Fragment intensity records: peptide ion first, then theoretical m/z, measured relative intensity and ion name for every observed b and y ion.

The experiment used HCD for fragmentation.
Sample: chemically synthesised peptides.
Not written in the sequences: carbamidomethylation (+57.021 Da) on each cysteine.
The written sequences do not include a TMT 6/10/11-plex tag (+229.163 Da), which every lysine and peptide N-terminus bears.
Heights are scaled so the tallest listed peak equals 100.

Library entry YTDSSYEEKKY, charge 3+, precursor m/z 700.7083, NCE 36
182.081 / 6 = y1+
393.234 / 39 = b1+
448.802 / 29 = y3++
494.281 / 13 = b2+
513.323 / 26 = y4++
539.339 / 32 = y2+
577.845 / 13 = y5++
609.308 / 100 = b3+
659.376 / 23 = y6++
696.340 / 16 = b4+
702.892 / 10 = y7++
746.408 / 81 = y8++
781.393 / 19 = b9++
783.372 / 29 = b5+
803.922 / 19 = y9++
854.446 / 55 = y10++
896.597 / 13 = y3+
946.436 / 13 = b6+
1025.640 / 10 = y4+
1075.478 / 26 = b7+
1154.682 / 13 = y5+
1204.521 / 23 = b8+
1317.745 / 6 = y6+

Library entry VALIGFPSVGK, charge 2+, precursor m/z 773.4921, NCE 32
329.239 / 35 = b1+
358.729 / 2 = y5++
376.276 / 7 = y1+
400.276 / 36 = b2+
433.297 / 23 = y2+
513.360 / 63 = b3+
532.366 / 7 = y3+
619.398 / 5 = y4+
626.444 / 55 = b4+
683.465 / 32 = b5+
716.450 / 100 = y5+
830.534 / 50 = b6+
863.519 / 18 = y6+
920.540 / 73 = y7+
1014.619 / 4 = b8+
1033.624 / 32 = y8+
1113.687 / 5 = b9+
1146.708 / 14 = y9+
1170.708 / 2 = b10+
1217.745 / 26 = y10+

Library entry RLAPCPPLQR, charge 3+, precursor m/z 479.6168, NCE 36
175.119 / 44 = y1+
193.639 / 14 = b1++
250.181 / 4 = b2++
257.161 / 5 = y4++
285.700 / 11 = b3++
303.178 / 4 = y2+
305.687 / 14 = y5++
334.226 / 11 = b4++
386.271 / 5 = b1+
414.242 / 72 = b5++
416.262 / 7 = y3+
462.768 / 30 = b6++
499.355 / 3 = b2+
511.294 / 22 = b7++
513.314 / 58 = y4+
567.836 / 17 = b8++
570.393 / 10 = b3+
610.367 / 100 = y5+
631.866 / 7 = b9++
667.445 / 3 = b4+
770.398 / 14 = y6+
827.476 / 9 = b5+
867.451 / 21 = y7+
938.488 / 7 = y8+
1051.572 / 5 = y9+

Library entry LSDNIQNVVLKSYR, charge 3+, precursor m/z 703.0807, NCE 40
175.119 / 35 = y1+
338.182 / 5 = y2+
343.254 / 25 = b1+
425.214 / 12 = y3+
430.286 / 12 = b2+
448.282 / 4 = y5++
497.816 / 5 = y6++
545.313 / 62 = b3+
547.350 / 3 = y7++
604.372 / 4 = y8++
659.356 / 100 = b4+
668.401 / 7 = y9++
724.943 / 2 = y10++
772.440 / 37 = b5+
781.964 / 11 = y11++
782.472 / 17 = y4+
842.014 / 4 = b11++
882.994 / 7 = y13++
885.530 / 2 = b12++
895.556 / 18 = y5+
900.499 / 18 = b6+
967.062 / 8 = b13++
994.625 / 28 = y6+
1014.542 / 19 = b7+
1093.693 / 13 = y7+
1113.610 / 7 = b8+
1207.736 / 21 = y8+
1212.679 / 3 = b9+
1325.763 / 3 = b10+
1335.795 / 18 = y9+

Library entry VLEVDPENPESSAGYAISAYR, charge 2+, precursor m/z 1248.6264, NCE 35
175.119 / 11 = y1+
329.239 / 40 = b1+
338.182 / 2 = y2+
409.219 / 2 = y3+
442.323 / 21 = b2+
496.251 / 5 = y4+
571.365 / 48 = b3+
609.336 / 2 = y5+
670.434 / 17 = b4+
680.373 / 4 = y6+
785.461 / 100 = b5+
843.436 / 2 = y7+
900.457 / 5 = y8+
971.495 / 5 = y9+
1011.556 / 6 = b7+
1058.526 / 5 = y10+
1125.599 / 12 = b8+
1145.559 / 13 = y11+
1274.601 / 3 = y12+
1371.654 / 22 = y13+
1485.697 / 9 = y14+
1711.792 / 60 = y16+
1826.819 / 5 = y17+
1925.888 / 2 = y18+

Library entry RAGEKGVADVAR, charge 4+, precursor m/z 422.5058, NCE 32
175.119 / 37 = y1+
193.639 / 2 = b1++
246.156 / 5 = y2+
322.190 / 2 = b4++
334.215 / 2 = b5+++
345.224 / 30 = y3+
353.222 / 4 = b6+++
386.245 / 4 = b7+++
409.924 / 2 = b8+++
448.266 / 100 = b9+++
460.251 / 12 = y4+
481.289 / 12 = b10+++
504.968 / 12 = b11+++
522.822 / 9 = y8++
531.289 / 26 = y5+
615.854 / 2 = y10++
630.357 / 4 = y6+
643.372 / 4 = b4+
651.372 / 4 = y11++
671.896 / 19 = b9++
687.378 / 14 = y7+
721.430 / 2 = b10++